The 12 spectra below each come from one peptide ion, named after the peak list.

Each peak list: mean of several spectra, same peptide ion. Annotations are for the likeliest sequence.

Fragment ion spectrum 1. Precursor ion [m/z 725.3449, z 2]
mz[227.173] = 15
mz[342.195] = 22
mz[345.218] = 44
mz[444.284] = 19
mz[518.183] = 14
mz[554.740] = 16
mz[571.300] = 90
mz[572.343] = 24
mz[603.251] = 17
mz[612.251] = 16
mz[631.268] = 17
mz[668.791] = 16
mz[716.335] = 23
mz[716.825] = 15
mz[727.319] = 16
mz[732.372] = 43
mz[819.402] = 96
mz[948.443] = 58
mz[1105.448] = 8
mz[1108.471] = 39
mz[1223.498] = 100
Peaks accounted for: {"1223.498": "y10", "819.402": "y7", "948.443": "y8", "345.218": "y3", "732.372": "y6", "1108.471": "y9", "572.343": "y5", "716.335": "p-H2O²⁺", "342.195": "b3", "444.284": "y4", "603.251": "y10-H2O²⁺", "631.268": "b5", "612.251": "y10²⁺", "668.791": "y11²⁺", "554.740": "y9²⁺", "227.173": "b2", "716.825": "p-NH3²⁺", "518.183": "int. IDC(+57.02)E", "1105.448": "b9"}
ID: LIDC(+57.02)ESC(+57.02)QVGIR (confident, 99%)

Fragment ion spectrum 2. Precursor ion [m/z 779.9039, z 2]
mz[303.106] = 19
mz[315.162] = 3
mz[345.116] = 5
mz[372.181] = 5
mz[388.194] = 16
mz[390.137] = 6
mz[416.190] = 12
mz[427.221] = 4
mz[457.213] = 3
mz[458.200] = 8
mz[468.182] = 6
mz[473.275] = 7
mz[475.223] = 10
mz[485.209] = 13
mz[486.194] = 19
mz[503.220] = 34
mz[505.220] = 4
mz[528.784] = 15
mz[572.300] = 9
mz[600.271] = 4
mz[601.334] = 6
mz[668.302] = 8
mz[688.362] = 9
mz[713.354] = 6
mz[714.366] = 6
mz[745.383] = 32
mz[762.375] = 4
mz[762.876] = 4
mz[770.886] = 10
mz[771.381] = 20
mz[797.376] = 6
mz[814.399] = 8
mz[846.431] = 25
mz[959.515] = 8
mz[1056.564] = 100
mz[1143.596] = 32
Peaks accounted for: {"1056.564": "y10", "503.220": "b5", "1143.596": "y11", "745.383": "y7", "846.431": "y8", "771.381": "p-NH3²⁺", "486.194": "b5-NH3", "303.106": "b3", "388.194": "a4", "528.784": "y10²⁺", "485.209": "b5-H2O", "416.190": "b4", "770.886": "p-H2O²⁺", "475.223": "a5", "688.362": "y6", "572.300": "y11²⁺", "814.399": "b8", "959.515": "y9", "473.275": "y4", "713.354": "b7", "714.366": "y14²⁺", "601.334": "y5", "797.376": "b8-NH3", "372.181": "int. GNLS", "600.271": "b6", "427.221": "int. QGQI", "315.162": "int. NLS"}
ID: MGNLSPLTGSQGQIR (confident, 99%)

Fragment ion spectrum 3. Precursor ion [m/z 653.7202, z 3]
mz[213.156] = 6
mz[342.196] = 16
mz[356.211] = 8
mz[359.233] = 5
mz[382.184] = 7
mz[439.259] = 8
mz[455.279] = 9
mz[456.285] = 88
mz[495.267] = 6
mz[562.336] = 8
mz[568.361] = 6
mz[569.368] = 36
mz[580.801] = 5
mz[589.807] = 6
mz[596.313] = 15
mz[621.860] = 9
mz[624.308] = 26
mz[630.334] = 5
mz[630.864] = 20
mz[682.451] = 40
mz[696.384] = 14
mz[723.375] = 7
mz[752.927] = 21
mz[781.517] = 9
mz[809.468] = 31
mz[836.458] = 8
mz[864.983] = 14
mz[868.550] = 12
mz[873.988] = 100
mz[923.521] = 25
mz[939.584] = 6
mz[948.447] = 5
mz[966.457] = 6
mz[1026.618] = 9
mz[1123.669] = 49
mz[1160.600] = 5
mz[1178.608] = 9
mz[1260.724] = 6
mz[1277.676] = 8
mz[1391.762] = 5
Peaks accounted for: {"873.988": "y16²⁺", "456.285": "y4", "1123.669": "y11", "682.451": "y6", "569.368": "y5", "809.468": "y15²⁺", "923.521": "y17²⁺", "752.927": "y14²⁺", "630.864": "y12²⁺", "342.196": "b3", "864.983": "y16-H2O²⁺", "696.384": "y13²⁺", "868.550": "y8", "1178.608": "b11", "781.517": "y7", "455.279": "b4", "1026.618": "y10", "621.860": "y12-H2O²⁺", "836.458": "b7", "1277.676": "b12", "356.211": "int. ELL", "439.259": "y4-NH3", "562.336": "y11²⁺", "382.184": "int. LMH", "939.584": "y9", "213.156": "b2", "495.267": "int. LLMH", "1260.724": "y12", "589.807": "b11²⁺", "568.361": "b5", "630.334": "b12-H2O²⁺", "580.801": "b11-H2O²⁺", "1160.600": "b11-H2O", "359.233": "y3", "1391.762": "y13"}
ID: LVELLMHPSASVLIPALR (confident, 99%)

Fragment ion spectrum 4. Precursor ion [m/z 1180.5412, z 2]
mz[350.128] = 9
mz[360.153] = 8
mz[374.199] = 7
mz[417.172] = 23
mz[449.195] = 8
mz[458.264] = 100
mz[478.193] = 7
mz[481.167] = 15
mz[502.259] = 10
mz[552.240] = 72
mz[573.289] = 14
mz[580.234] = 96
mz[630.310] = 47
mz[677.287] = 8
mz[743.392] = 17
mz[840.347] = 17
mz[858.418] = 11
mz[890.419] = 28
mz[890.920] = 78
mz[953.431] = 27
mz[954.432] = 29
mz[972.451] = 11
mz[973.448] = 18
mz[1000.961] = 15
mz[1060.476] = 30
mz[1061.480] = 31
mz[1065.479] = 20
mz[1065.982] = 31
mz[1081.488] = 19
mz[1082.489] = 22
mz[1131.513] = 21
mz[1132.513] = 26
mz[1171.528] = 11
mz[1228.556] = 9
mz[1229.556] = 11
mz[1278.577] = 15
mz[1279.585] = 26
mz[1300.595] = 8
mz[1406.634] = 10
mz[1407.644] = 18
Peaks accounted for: {"458.264": "y4", "580.234": "b5", "890.920": "y16²⁺", "552.240": "a5", "630.310": "y6", "1061.480": "y10 iso1", "1065.982": "y19²⁺ iso1", "1060.476": "y10", "954.432": "b8 iso1", "953.431": "b8", "1132.513": "y11 iso1", "417.172": "b4", "1082.489": "b9", "1131.513": "y11", "1065.479": "y19²⁺", "973.448": "y9", "1407.644": "y13", "743.392": "y7", "840.347": "b7", "1000.961": "y18²⁺", "1278.577": "y12", "573.289": "y5", "858.418": "y8", "1171.528": "p-H2O²⁺", "972.451": "y17²⁺", "1229.556": "b10", "350.128": "int. EGY", "1300.595": "b11", "677.287": "b6", "360.153": "b3", "449.195": "int. VEGY", "374.199": "int. PYL"}
ID: MVEGYPYLQ(+0.98)FASDDIGDPSVR (confident, 99%)

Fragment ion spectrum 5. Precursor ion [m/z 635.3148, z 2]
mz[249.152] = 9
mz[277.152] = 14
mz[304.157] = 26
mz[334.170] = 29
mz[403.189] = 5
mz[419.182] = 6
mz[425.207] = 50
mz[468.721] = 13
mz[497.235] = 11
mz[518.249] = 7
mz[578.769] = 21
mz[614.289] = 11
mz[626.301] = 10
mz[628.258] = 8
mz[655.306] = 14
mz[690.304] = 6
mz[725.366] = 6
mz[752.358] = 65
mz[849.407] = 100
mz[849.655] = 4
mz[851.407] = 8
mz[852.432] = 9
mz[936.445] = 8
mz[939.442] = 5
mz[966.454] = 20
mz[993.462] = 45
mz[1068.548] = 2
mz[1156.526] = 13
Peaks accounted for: {"849.407": "y7", "752.358": "b7", "425.207": "y7²⁺", "993.462": "y9", "334.170": "b3", "304.157": "y2", "578.769": "y10²⁺", "966.454": "b9", "655.306": "y5", "277.152": "b2", "468.721": "y8²⁺", "1156.526": "y10", "497.235": "y9²⁺", "626.301": "p-H2O²⁺", "249.152": "a2", "936.445": "y8", "518.249": "b5", "419.182": "y3", "403.189": "b4-H2O"}
ID: LYGSPPHVDER (confident, 99%)

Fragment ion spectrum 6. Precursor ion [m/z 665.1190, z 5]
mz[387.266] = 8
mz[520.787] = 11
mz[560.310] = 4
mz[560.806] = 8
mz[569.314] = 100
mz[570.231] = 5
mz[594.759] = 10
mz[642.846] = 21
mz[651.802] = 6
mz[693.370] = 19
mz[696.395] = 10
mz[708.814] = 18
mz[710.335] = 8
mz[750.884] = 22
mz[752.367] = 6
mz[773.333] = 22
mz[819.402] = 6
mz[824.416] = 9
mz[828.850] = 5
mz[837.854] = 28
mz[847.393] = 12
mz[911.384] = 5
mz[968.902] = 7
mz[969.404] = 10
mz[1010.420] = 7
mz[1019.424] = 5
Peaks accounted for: {"569.314": "y10²⁺", "837.854": "b15²⁺", "750.884": "y13²⁺", "773.333": "b14²⁺", "642.846": "y11²⁺", "693.370": "y12²⁺", "708.814": "b13²⁺", "847.393": "b8", "520.787": "y9²⁺", "969.404": "b17²⁺ iso1", "594.759": "b11²⁺", "696.395": "y6", "824.416": "y14²⁺", "560.806": "y10-NH3²⁺", "710.335": "b7", "387.266": "y3", "968.902": "b17²⁺", "1010.420": "b18-H2O²⁺", "819.402": "a8", "570.231": "int. PDELD", "1019.424": "b18²⁺", "911.384": "b16²⁺", "828.850": "b15-H2O²⁺", "560.310": "y10-H2O²⁺"}
ID: LSHAETAHPDELDEEFDTFPTSRPPDLVR (probable, 90%)

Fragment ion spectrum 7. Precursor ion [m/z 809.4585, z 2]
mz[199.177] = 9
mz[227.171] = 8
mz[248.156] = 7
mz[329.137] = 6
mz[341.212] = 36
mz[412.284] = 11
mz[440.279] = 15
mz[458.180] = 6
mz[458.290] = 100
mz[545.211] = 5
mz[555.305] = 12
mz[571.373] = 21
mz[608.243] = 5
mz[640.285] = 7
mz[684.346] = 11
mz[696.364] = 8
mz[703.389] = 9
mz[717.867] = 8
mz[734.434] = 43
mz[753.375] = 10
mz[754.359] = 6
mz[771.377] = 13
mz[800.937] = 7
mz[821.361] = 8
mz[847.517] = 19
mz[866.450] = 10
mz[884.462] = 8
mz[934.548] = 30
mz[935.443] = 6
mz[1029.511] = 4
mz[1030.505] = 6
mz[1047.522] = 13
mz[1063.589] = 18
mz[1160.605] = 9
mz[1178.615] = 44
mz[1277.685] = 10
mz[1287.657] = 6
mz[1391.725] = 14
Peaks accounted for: {"458.290": "y4", "1178.615": "y10", "734.434": "y6", "341.212": "b3", "934.548": "y8", "571.373": "y5", "847.517": "y7", "1063.589": "y9", "440.279": "b4", "1391.725": "y12", "1047.522": "b9", "771.377": "b7", "555.305": "b5", "412.284": "a4", "684.346": "b6", "1277.685": "y11", "753.375": "b7-H2O", "866.450": "b8-H2O", "1160.605": "b10", "199.177": "a2", "696.364": "y12²⁺", "884.462": "b8", "227.171": "b2", "248.156": "y2", "800.937": "p-NH3²⁺", "754.359": "b7-NH3", "458.180": "int. NVDE", "329.137": "int. NVD", "1030.505": "b9-NH3", "1029.511": "b9-H2O"}
ID: LINVDESIYIPITK (confident, 99%)

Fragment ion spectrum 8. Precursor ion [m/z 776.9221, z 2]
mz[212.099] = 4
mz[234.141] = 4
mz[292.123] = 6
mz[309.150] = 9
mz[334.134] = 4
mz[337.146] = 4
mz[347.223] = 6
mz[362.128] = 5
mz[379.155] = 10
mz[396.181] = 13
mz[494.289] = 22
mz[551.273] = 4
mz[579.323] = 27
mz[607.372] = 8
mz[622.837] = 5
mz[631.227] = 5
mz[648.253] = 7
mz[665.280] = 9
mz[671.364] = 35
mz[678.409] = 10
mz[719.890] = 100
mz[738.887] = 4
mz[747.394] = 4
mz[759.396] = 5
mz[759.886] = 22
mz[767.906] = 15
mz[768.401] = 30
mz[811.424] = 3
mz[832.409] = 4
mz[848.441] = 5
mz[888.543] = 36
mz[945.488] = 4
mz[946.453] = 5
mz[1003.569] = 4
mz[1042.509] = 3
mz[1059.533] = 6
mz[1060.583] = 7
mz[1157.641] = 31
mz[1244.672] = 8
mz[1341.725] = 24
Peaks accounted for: {"719.890": "y14²⁺", "888.543": "y8", "671.364": "y13²⁺", "1157.641": "y11", "768.401": "p-NH3²⁺", "579.323": "y11²⁺", "1341.725": "y13", "494.289": "y4", "767.906": "p-H2O²⁺", "396.181": "b4", "379.155": "b4-NH3", "678.409": "y6", "665.280": "b7", "309.150": "b3", "1244.672": "y12", "607.372": "y5", "1060.583": "y10", "648.253": "b7-NH3", "292.123": "b3-NH3", "1059.533": "b11", "347.223": "y3", "622.837": "y12²⁺", "946.453": "b10", "234.141": "y2", "212.099": "b2", "1003.569": "y9", "551.273": "int. PGDPIA", "1042.509": "b11-NH3"}
ID: NPPSPGDPIAIFLSK (confident, 99%)

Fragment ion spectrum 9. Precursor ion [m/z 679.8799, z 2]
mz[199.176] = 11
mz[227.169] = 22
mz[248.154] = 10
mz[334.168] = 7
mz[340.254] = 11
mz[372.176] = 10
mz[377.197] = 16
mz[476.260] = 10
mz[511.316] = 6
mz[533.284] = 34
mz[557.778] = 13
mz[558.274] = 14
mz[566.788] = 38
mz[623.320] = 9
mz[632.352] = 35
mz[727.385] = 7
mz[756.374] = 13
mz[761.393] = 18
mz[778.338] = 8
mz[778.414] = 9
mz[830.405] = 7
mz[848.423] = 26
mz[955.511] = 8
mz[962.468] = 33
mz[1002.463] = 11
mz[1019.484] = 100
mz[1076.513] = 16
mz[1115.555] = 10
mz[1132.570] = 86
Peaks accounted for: {"1019.484": "y10", "1132.570": "y11", "566.788": "y11²⁺", "632.352": "y6", "533.284": "y5", "962.468": "y9", "848.423": "y8", "227.169": "b2", "761.393": "y7", "377.197": "y3", "558.274": "y11-NH3²⁺", "557.778": "y11-H2O²⁺", "199.176": "a2", "340.254": "b3", "1002.463": "y10-NH3", "372.176": "int. IGNS", "248.154": "y2", "476.260": "y4", "623.320": "y12²⁺", "830.405": "y8-H2O", "727.385": "b7", "511.316": "b5"}
ID: LIIGNSEVGVETK (confident, 99%)

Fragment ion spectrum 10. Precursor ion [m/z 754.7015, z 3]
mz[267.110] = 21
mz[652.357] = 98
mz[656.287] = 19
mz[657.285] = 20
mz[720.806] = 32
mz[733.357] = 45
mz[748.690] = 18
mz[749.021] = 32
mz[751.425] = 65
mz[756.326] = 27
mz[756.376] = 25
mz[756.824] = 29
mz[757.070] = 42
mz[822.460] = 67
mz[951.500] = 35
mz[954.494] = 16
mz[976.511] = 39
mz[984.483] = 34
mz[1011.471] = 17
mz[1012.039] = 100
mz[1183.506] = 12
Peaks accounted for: {"652.357": "y6", "822.460": "y8", "751.425": "y7", "733.357": "p-CH4SO³⁺", "951.500": "y9", "984.483": "y18²⁺", "720.806": "b12²⁺", "749.021": "p-NH3³⁺", "756.824": "b13²⁺ iso1", "756.326": "b13²⁺", "267.110": "a2", "656.287": "b11²⁺", "748.690": "p-H2O³⁺", "1183.506": "b10"}
ID: M(+15.99)FGFVHLYN(+0.98)GQEAVSTGFIK (probable, 90%)

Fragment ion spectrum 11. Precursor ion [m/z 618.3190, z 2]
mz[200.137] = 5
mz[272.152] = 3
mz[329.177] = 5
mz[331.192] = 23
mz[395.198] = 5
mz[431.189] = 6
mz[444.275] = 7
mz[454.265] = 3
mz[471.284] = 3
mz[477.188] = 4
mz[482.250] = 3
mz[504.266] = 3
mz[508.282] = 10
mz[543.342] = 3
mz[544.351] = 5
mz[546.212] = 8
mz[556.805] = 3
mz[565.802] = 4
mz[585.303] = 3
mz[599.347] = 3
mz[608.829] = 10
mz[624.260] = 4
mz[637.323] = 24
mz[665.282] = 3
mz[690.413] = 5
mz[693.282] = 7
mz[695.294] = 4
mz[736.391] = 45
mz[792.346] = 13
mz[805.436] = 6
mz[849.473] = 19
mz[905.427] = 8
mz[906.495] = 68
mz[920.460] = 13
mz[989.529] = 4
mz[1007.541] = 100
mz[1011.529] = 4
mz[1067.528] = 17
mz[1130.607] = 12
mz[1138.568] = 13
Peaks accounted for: {"331.192": "y3", "1067.528": "y9", "920.460": "y8", "792.346": "b7", "1138.568": "y10", "905.427": "b8", "546.212": "b5", "693.282": "b6", "444.275": "y4", "431.189": "b4", "805.436": "y7", "690.413": "y6", "477.188": "int. DDFV", "665.282": "a6", "543.342": "y5"}
ID: PAFDDFVLPSK (confident, 99%)

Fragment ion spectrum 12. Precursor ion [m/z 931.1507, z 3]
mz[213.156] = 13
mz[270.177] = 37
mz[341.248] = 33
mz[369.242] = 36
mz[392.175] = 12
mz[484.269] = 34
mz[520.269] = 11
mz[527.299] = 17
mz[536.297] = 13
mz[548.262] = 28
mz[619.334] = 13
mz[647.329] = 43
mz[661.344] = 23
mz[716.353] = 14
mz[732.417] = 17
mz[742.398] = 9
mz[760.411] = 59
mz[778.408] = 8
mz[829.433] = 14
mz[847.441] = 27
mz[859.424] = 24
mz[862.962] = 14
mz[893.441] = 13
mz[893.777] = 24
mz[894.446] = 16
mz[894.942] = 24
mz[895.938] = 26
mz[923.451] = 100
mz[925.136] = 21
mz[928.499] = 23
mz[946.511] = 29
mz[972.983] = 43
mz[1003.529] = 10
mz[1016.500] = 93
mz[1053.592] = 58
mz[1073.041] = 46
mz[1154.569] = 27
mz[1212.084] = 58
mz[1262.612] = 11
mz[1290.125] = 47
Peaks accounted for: {"923.451": "y16²⁺", "1016.500": "y18²⁺", "760.411": "b7", "1212.084": "y21²⁺", "1053.592": "y9", "1290.125": "y23²⁺", "1073.041": "y19²⁺", "647.329": "b6", "972.983": "y17²⁺", "270.177": "b3", "369.242": "b4", "484.269": "b5", "341.248": "a4", "946.511": "b9", "1154.569": "y20²⁺", "847.441": "b8", "894.942": "y15²⁺", "859.424": "y14²⁺", "893.777": "y24³⁺ iso1", "928.499": "b9-H2O", "925.136": "p-H2O³⁺", "527.299": "y9²⁺", "732.417": "a7", "829.433": "b8-H2O", "213.156": "b2", "619.334": "a6", "893.441": "y24³⁺", "536.297": "y4", "392.175": "int. DYL", "1003.529": "b10", "742.398": "b7-H2O"}
ID: LVGVDYLSVGAFDEC(+57.02)IPAHLVFLEK (confident, 99%)

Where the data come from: The sample derives from Zea mays. Fragmentation was done with CID.